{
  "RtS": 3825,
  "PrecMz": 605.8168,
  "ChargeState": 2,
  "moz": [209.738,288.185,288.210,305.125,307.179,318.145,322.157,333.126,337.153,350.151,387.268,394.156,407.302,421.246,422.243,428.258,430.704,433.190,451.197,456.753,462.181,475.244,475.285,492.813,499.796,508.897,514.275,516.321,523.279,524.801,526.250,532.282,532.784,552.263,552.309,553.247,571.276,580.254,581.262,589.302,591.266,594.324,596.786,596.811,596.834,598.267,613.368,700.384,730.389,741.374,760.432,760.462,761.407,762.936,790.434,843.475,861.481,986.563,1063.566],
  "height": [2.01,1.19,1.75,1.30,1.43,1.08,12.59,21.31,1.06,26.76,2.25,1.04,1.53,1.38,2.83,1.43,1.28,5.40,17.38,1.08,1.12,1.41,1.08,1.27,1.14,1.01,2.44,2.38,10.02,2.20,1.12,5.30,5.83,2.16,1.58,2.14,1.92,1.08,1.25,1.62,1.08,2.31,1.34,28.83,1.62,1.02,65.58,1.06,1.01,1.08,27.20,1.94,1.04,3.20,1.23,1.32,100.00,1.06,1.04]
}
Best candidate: FW[+15.9949]TFPEVLR
ID confidence: good, 90%
Runners-up: none close
Error: +0.7 ppm
Explained intensity: 80%
Cleavages seen: 6 of 8
Precursor neutral mass: 1209.619 Da
Residues the ladder does not order: V7-R9
Fragment matches:
y7	861.481
y5	613.368
parent-H2O^2+	596.811
y6	760.432
b2	350.151
b3	451.197
a2	322.157
y8-H2O^2+	523.279
y8^2+ M+1	532.784
b3-H2O	433.190
y8^2+	532.282
y7-H2O^2+	422.243
y4	516.321
y3	387.268
y7-H2O	843.475
b4-H2O	580.254
y8	1063.566
b4	598.267

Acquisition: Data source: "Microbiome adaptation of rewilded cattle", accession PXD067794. Sample from Bos taurus. Sample details: material: feces; setting: rewilded free-ranging herd, forest and coastal foraging; extract: microbial cell protein, in-gel tryptic digest. Proteolysis: trypsin. Instrument = timsTOF Pro.